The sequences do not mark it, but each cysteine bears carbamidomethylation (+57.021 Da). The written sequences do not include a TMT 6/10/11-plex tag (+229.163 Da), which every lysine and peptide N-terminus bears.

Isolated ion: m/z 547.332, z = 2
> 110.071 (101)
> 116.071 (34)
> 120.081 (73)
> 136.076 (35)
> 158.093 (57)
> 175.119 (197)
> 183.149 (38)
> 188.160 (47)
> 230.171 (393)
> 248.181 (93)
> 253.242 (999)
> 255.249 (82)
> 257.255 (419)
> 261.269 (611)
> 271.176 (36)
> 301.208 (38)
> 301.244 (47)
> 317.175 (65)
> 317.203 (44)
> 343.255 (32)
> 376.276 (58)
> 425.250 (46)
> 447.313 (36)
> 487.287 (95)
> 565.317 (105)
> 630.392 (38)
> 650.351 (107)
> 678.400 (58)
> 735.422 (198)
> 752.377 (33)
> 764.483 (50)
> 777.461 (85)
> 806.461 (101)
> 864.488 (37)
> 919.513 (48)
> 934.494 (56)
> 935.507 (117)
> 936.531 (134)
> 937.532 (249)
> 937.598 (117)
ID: SFTLGALR
Reliability: confident, 99%
Alternatives: none found
Elemental formula: C47[13C]4H85N12[15N]O13
Bonds covered: 7 of 7
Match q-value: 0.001
Order taken from the database: none
Fragment matches: Imm-F (120.081), y1-17 (158.093), y1 (175.119), cleaved tag (230.171), y2-17 (271.176), b1 (317.203), b3 (565.317), y6 (630.392), b4 (678.400), b5 (735.422), y7 (777.461), b6 (806.461)

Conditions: Sampled organism(s): Mytilus galloprovincialis. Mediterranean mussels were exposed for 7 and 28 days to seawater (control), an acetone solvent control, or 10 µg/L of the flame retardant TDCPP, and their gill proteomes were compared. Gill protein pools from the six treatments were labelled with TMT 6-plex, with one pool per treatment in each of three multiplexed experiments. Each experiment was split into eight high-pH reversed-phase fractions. Sample details: run type: fraction series; material: gills; mixed conditions: control, solvent control (acetone) and TDCPP 10 µg/L at 7 and 28 days; extract: high pH reversed-phase peptide fraction; fraction: fraction 8. Protease for the digest: trypsin. Instrument: LTQ Orbitrap Elite.